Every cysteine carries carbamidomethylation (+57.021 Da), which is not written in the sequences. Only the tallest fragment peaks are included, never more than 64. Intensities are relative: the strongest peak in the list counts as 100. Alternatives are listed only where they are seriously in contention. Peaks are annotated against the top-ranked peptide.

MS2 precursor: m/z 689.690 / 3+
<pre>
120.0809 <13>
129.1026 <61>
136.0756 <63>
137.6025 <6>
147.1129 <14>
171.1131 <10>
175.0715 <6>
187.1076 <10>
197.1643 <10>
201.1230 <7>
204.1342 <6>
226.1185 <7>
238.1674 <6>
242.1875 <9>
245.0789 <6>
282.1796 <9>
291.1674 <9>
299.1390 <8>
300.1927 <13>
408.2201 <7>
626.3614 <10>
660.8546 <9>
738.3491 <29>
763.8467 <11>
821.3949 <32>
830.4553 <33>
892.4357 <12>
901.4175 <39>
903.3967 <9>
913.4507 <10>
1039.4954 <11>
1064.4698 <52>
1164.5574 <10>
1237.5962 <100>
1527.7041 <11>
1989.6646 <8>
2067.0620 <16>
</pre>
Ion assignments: 147.1129 y(1) +K, 408.2201 y(3) +FN, 821.3949 y(6) +HEF, 892.4357 y(7) +A, 1039.4954 y(8) +F, 1237.5962 y(10) +PT, 763.8467 y(13)^2+ +SSD, 913.4507 y(16)^2+ +SVL, 242.1875 b(2) +KL, 830.4553 b(8), 129.1026 y(1)-18, 2067.0620 parent, 282.1796 internal-LSV-18, 300.1927 internal-LSV, 120.0809 immonium F
Possible identities:
* KLSVLSSDPTFAHEFFNK, very likely, 90%
Modifications: none
Chemical formula: C96H143N23O28
Matched intensity: 51%
Source protein: Engulfment and cell motility protein 1 (LOC113497273, A0A7E5VW33)
Peptide ends: one end was not made by the enzyme
Residues the ladder does not order: K1-L2, S3-L5, S6-D8, P9-T10, H13-F15, F16-N17

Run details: Organisms in this study: Spodoptera frugiperda and Trichoplusia ni. Sample details: strain: High Five; material: cells; extract: tryptic peptides, high pH reversed-phase prefractionated; method: MaxQuant Andromeda peak list, HCD FTMS. Digestion protease: trypsin. Fragment m/z values are singly charged equivalents where a charge could be assigned, and as recorded otherwise.